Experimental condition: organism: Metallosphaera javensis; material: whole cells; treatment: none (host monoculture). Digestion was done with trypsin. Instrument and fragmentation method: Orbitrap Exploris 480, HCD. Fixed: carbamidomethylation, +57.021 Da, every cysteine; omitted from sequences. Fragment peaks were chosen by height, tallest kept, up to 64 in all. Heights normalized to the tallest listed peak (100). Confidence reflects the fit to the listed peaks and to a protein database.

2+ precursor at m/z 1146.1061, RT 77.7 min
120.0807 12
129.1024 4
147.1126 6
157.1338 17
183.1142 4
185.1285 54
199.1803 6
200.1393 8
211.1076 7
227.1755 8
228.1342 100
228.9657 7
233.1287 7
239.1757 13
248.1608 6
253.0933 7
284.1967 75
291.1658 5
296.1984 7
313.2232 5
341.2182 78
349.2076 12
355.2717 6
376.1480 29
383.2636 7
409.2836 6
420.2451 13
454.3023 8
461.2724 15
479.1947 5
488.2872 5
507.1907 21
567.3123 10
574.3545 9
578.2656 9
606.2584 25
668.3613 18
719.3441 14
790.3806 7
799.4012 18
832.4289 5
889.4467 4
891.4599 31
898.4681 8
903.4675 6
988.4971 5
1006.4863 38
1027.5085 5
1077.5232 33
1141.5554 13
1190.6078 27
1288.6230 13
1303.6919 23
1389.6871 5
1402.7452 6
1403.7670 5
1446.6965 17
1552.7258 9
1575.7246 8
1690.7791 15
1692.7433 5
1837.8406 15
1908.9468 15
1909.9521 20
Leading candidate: ALVVPYDMVILAN(deam)GMELGLGSK
Conf.: 0.99
Other candidates: none found
Modified residues: deamidation on N13; Formula: C103H171N23O31S2; Mass error: +1.0 ppm; Share of listed intensity explained: 66%; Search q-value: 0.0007; Precursor neutral mass: 2290.198 Da; Residues whose order the peaks leave open: A1-L2, P5-M8, G14-E16, G18-L19, G20-S21
Identified fragments:
- 147.1126: y1+
- 291.1658: y3+
- 461.2724: y5+
- 574.3545: y6+
- 891.4599: y9+
- 1006.4863: y10+
- 1077.5232: y11+
- 1190.6078: y12+
- 1303.6919: y13+
- 1908.9468: y18+
- 185.1285: b2+
- 284.1967: b3+
- 383.2636: b4+
- 889.4467: b8+
- 129.1024: y1-H2O+
- 157.1338: a2+
- 355.2717: a4+
- 228.1342: internal GLG
- 296.1984: internal VVP
- 341.2182: internal LGLG
- 376.1480: internal PYD
- 409.2836: internal LVVP
- 507.1907: internal PYDM
- 606.2584: internal PYDMV
- 719.3441: internal PYDMVI
- 1909.9521: y18+ isotope